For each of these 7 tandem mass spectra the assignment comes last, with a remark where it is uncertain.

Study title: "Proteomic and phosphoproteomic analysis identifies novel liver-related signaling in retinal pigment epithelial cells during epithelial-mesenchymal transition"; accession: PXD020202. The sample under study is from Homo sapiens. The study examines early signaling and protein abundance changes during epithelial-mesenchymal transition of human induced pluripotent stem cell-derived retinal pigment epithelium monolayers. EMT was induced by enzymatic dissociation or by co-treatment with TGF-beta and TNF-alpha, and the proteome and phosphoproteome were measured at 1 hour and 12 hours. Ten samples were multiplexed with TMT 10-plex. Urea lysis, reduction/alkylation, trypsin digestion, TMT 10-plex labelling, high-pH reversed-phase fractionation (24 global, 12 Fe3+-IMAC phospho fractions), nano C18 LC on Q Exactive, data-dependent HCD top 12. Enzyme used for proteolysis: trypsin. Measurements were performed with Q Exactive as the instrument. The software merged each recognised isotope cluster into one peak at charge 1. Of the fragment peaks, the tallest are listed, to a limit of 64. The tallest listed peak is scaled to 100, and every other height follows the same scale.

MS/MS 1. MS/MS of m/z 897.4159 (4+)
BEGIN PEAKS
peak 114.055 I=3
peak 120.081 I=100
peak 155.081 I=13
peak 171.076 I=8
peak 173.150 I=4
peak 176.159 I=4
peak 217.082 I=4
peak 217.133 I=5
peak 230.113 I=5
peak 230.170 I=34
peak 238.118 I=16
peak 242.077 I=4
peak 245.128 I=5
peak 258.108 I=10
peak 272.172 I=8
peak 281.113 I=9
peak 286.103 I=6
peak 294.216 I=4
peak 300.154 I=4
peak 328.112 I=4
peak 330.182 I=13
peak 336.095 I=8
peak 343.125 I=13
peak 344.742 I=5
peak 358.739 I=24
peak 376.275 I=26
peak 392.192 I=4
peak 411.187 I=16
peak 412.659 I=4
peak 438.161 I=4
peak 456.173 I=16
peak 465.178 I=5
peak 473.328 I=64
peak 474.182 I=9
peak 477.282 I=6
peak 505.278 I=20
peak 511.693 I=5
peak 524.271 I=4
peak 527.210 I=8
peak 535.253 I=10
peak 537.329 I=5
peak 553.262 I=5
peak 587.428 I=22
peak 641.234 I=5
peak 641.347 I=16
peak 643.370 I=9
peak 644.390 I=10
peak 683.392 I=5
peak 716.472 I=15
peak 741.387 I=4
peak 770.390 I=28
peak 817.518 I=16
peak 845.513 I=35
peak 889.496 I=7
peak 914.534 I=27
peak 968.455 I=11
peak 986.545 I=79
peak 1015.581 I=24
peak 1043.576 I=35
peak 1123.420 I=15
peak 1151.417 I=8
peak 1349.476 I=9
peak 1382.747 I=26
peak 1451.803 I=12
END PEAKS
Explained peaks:
120.081,immonium F
986.545,y(8)
473.328,y(2)
230.170,intact tag
376.275,y(1)
456.173,b(5)-H2O
258.108,b(3)
644.390,y(4)
474.182,b(5)
171.076,b(2)
527.210,b(6)-H2O
889.496,y(7)
230.113,a(3)
328.112,int. DDP
114.055,b(1)
ID: [Acetyl]-AGSDTAPFLS[Phospho]QADDPDDGPVPGTPGLPGSTGNPK[TMT6plex]
Confidence: 0.45
Other contenders: [Acetyl]-AGSDTAPFLSQADDPDDGPVPGT[Phospho]PGLPGSTGNPK[TMT6plex] - 0.35; [Acetyl]-AGSDT[Phospho]APFLSQADDPDDGPVPGTPGLPGSTGNPK[TMT6plex] - 0.10
Protein's organism: Homo sapiens

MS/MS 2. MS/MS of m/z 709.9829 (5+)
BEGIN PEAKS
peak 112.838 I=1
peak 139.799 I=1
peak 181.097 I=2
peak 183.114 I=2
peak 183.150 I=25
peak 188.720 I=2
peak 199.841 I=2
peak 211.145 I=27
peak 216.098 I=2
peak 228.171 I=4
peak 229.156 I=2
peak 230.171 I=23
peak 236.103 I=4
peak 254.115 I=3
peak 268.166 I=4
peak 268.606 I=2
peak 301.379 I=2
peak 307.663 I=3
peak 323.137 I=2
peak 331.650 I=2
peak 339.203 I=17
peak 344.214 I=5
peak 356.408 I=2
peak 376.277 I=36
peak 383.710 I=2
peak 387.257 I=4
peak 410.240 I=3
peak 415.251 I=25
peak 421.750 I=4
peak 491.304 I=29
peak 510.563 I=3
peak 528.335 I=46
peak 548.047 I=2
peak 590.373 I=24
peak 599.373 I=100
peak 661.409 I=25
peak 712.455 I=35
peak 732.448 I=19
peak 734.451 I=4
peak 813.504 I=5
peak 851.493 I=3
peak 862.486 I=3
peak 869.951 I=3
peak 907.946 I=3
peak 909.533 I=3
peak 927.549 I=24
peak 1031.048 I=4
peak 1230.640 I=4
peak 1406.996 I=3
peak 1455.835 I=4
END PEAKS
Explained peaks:
599.373,b(4)
528.335,b(3)
376.277,y(1)
712.455,b(5)
491.304,y(2)
211.145,int. PL
183.150,int. PL-CO
661.409,y(4)
415.251,b(2)
590.373,y(3)
927.549,b(7)
230.171,intact tag
732.448,y(5)
339.203,int. PLQ
344.214,b(1)
813.504,b(6)
421.750,y(6)-H2O^2+
387.257,a(2)
410.240,int. APLQ
909.533,b(7)-H2O
216.098,int. TN
ID: [TMT6plex]-NAIAITNISSSDAPLQPLVSS[Phospho]PSLQAAVDK[TMT6plex]
Confidence: 0.40
Other contenders: [TMT6plex]-NAIAITNIS[Phospho]SSDAPLQPLVSSPSLQAAVDK[TMT6plex] - 0.15; [TMT6plex]-NAIAITNISSSDAPLQPLVSSPS[Phospho]LQAAVDK[TMT6plex] - 0.10; [TMT6plex]-NAIAITNISSSDAPLQPLVS[Phospho]SPSLQAAVDK[TMT6plex] - 0.10

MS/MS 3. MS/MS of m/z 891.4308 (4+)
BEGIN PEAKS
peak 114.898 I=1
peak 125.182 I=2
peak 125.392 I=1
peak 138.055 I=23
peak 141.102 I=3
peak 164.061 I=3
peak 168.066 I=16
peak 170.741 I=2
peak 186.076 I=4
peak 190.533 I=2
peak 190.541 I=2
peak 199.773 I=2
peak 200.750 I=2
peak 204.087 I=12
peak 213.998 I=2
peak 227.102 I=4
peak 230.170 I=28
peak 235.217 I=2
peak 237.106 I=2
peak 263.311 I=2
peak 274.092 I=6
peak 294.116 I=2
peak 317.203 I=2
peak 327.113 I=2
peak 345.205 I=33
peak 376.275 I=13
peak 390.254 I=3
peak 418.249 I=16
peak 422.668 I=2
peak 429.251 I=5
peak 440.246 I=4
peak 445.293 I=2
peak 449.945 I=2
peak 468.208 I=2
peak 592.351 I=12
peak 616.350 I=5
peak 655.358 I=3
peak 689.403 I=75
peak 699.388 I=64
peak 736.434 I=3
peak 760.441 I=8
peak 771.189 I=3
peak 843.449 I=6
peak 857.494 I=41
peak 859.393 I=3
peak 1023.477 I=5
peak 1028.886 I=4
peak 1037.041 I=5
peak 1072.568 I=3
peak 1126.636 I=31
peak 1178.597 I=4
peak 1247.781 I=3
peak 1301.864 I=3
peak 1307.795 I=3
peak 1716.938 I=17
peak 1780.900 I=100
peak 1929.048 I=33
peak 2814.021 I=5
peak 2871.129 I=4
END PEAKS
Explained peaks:
689.403,y(4)
699.388,b(5)-H3PO4
857.494,y(6)
345.205,y(4)^2+
1929.048,y(14)
1126.636,y(9)
230.170,intact tag
418.249,b(2)
376.275,y(1)
592.351,y(3)
760.441,y(5)
429.251,y(6)^2+
616.350,b(4)
227.102,int. PE
390.254,a(2)
ID: [TMT6plex]-TSPTT[Phospho]PEASATNS[Phospho]PC[Carbamidomethyl]TSK[TMT6plex]PATPAPSEK[TMT6plex]
Confidence: 0.60
Other contenders: [TMT6plex]-TSPTT[Phospho]PEAS[Phospho]ATNSPC[Carbamidomethyl]TSK[TMT6plex]PATPAPSEK[TMT6plex] - 0.15; [TMT6plex]-TSPTT[Phospho]PEASAT[Phospho]NSPC[Carbamidomethyl]TSK[TMT6plex]PATPAPSEK[TMT6plex] - 0.05

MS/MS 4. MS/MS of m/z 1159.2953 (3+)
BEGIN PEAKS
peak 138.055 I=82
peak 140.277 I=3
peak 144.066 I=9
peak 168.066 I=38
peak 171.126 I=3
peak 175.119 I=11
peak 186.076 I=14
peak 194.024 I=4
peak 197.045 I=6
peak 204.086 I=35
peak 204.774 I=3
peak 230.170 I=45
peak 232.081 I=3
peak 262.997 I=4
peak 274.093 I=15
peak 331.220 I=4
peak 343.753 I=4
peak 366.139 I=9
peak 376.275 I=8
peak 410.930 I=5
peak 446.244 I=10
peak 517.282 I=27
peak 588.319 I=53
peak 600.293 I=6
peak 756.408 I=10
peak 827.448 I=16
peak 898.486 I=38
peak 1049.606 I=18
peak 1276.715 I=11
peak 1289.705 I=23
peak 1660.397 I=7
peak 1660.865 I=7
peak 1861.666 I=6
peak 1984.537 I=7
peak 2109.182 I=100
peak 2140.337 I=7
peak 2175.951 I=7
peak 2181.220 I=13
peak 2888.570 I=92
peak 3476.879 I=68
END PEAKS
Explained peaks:
2109.182,y(20)
2888.570,y(29)
588.319,b(4)
230.170,intact tag
898.486,b(8)
517.282,b(3)
1289.705,y(25)^2+
1049.606,y(10)
827.448,b(7)
175.119,y(1)
446.244,b(2)
756.408,b(6)
331.220,a(1)
ID: [TMT6plex]-ESAAPAAAPTAEAPPPSVVTRPEPQALPSPAIR
Confidence: 0.90
Precursor error: -0.9 ppm; Bonds covered: 9 of 32; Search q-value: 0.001; Protein's organism: Homo sapiens

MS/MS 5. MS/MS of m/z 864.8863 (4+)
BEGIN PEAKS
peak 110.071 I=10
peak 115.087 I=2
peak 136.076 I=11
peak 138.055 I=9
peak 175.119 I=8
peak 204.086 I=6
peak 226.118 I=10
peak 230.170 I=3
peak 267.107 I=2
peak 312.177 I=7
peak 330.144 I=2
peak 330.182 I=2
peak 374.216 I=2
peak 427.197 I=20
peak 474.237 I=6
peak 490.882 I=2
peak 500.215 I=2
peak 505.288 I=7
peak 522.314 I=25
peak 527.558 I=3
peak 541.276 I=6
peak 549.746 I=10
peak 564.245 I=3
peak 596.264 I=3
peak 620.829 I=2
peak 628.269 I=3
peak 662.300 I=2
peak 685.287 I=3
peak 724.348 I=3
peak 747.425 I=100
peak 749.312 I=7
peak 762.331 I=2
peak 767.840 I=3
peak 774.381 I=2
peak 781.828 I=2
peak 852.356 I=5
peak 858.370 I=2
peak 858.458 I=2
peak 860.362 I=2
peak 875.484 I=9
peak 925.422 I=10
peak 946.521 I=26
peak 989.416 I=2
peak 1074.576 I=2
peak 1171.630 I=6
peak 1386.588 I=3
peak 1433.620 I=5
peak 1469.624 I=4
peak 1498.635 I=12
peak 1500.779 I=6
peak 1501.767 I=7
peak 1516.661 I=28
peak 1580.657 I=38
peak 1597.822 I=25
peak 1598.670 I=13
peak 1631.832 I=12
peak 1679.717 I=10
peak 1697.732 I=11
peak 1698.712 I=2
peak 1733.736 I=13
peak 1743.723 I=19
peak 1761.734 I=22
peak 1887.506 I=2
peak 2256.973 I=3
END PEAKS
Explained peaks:
747.425,y(6)
1580.657,b(12)-H2O
946.521,y(8)
1597.822,y(14)-H3PO4
522.314,y(4)
1761.734,b(13)
1743.723,b(13)-H2O
1733.736,a(13)
1598.670,b(12)
1697.732,b(13)-CH4SO
136.076,immonium Y
925.422,b(7)-CH4SO
226.118,int. PQ
110.071,immonium H
875.484,y(7)
175.119,y(1)
505.288,y(4)-NH3
312.177,y(2)
749.312,b(11)^2+
474.237,b(2)
1500.779,y(13)-H3PO4
1171.630,y(10)
1433.620,b(11)-CH4SO
852.356,b(6)
685.287,b(10)^2+
628.269,b(9)^2+
230.170,intact tag
1074.576,y(9)
620.829,y(11)-H3PO4^2+
858.458,y(7)-NH3
374.216,y(6)^2+
989.416,b(7)
267.107,int. HE
ID: [TMT6plex]-EDSSGM[Oxidation]HHENQTYPPYS[Phospho]PQAQPQPIHR
Confidence: 0.99
Precursor error: -0.9 ppm; Bonds covered: 16 of 26; Protein's organism: Homo sapiens

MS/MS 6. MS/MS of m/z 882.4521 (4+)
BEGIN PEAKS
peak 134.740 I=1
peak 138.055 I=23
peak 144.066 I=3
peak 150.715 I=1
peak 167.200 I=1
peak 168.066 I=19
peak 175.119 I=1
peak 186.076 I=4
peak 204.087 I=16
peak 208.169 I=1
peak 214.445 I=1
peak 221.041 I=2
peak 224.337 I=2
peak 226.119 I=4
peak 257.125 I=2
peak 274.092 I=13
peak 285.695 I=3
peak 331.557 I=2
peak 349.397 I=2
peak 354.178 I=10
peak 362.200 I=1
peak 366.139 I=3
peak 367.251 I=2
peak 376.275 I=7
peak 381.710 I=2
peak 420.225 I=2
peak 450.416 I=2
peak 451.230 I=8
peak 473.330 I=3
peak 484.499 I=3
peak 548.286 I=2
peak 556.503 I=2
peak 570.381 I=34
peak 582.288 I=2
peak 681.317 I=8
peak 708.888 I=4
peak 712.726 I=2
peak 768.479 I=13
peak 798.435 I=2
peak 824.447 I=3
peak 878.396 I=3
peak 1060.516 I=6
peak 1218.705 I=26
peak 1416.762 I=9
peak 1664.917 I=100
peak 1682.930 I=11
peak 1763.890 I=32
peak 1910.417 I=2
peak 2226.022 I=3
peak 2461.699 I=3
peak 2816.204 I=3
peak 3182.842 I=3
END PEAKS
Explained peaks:
570.381,y(3)
1763.890,p^2+
1218.705,y(9)
768.479,y(5)
354.178,int. PQQ
681.317,b(5)
451.230,int. PQQP
376.275,y(1)
878.396,b(7)-H2O
285.695,y(3)^2+
473.330,y(2)
548.286,int. PQQPP
798.435,b(7)-H3PO4
420.225,int. QPPP
ID: [TMT6plex]-GS[Phospho]GVAQSPQQPPPQQQQQQPPQQPTPPK[TMT6plex]
Confidence: 0.80
Other contenders: [TMT6plex]-GSGVAQS[Phospho]PQQPPPQQQQQQPPQQPTPPK[TMT6plex] - 0.05
Protein's organism: Homo sapiens

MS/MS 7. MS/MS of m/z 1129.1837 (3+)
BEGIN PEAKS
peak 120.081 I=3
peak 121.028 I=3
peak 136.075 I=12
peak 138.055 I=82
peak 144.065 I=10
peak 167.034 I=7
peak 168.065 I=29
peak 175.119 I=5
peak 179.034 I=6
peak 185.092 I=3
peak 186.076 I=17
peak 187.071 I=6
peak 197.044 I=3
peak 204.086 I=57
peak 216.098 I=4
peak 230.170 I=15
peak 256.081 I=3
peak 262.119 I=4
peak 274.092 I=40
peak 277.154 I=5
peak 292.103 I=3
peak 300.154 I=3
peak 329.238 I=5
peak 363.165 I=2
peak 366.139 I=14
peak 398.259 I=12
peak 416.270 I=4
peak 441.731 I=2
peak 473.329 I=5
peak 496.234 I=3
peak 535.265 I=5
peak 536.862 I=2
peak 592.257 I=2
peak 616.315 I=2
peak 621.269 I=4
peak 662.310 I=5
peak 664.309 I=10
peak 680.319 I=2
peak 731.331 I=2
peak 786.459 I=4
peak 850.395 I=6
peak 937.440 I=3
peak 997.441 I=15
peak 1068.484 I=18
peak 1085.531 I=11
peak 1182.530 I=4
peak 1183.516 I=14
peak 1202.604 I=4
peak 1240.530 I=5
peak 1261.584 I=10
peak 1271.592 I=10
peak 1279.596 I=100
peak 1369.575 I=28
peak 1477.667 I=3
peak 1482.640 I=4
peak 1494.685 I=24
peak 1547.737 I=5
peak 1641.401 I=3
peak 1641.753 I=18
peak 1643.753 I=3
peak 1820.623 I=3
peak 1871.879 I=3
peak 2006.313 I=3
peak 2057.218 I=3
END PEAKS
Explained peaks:
1279.596,y(12)
1369.575,b(11)
1494.685,y(14)
1641.753,y(15)
1068.484,b(8)
997.441,b(7)
230.170,intact tag
1183.516,b(9)
136.075,immonium Y
398.259,b(2)-H3PO4
1085.531,b(9)-H3PO4
1271.592,b(11)-H3PO4
664.309,y(5)
1261.584,y(12)-H2O
187.071,int. AD
1547.737,b(13)-H3PO4
175.119,y(1)
662.310,b(4)-H2O
535.265,y(4)
329.238,b(1)
1240.530,b(10)
277.154,int. LY
1182.530,y(11)
1482.640,b(12)
262.119,int. FN
216.098,int. NT
1477.667,y(14)-NH3
300.154,int. GEL
185.092,int. PS
120.081,immonium F
937.440,y(8)
496.234,b(2)
680.319,b(4)
363.165,int. FNT
ID: [TMT6plex]-VS[Phospho]PSSTEADGELYVFNTPSGTSSVETQMR
Confidence: 0.95
Precursor error: +0.6 ppm; Bonds covered: 17 of 28; Protein's organism: Homo sapiens